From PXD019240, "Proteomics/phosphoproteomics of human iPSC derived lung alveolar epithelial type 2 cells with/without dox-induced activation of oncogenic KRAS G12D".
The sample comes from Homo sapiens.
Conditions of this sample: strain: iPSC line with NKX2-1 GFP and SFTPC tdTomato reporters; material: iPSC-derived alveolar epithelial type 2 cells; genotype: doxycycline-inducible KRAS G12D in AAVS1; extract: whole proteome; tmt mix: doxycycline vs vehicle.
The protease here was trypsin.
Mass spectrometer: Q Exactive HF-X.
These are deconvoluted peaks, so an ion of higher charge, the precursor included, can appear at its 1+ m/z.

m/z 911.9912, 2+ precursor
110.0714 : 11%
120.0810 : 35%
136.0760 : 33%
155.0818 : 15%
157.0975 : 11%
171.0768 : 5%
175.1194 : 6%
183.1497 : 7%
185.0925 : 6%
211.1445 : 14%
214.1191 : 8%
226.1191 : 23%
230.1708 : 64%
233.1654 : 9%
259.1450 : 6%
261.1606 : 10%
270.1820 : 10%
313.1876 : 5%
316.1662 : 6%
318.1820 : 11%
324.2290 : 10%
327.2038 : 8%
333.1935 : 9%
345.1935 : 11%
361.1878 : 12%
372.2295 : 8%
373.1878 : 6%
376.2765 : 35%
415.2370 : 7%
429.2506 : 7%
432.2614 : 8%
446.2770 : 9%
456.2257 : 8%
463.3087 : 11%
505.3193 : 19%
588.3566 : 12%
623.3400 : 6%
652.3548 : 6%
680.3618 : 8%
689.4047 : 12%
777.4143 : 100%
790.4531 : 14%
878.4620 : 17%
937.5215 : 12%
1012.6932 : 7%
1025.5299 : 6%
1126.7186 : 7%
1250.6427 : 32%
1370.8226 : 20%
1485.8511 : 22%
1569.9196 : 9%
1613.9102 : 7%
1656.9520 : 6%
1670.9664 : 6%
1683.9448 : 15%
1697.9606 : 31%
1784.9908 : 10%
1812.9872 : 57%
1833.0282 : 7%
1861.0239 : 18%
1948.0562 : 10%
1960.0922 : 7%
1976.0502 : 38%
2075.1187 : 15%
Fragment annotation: y1 +K(+229.16) 376.2765; y2 +S 463.3087; y3 +C(+57.02) 623.3400; y4 +G 680.3618; y5 +P 777.4143; y6 +T 878.4620; y7 +F 1025.5299; y10 +PGA 1250.6427; b2 +GV 157.0975; b3 +L 270.1820; int(PGA) 226.1191; int(LFG) 318.1820; int(PGAF) 373.1878; immonium F 120.0810; cleaved tag 230.1708
Best match: GVLFGVPGAFTPGC(+57.02)SK(+229.16)
Confidence in the match: firm, 98%
Modifications: carbamidomethylation on C14 and a TMT 6/10/11-plex tag on K16
Chemical formula: C81[13C]4H132N19[15N]O22S
Bond coverage: 10 of 15
Protein match: Peroxiredoxin-5, mitochondrial (PRDX5, P30044)
Position in protein: 87-102
Observed mass: 1821.968 Da
Order taken from the database: G1-V2, F4-V6, P7-A9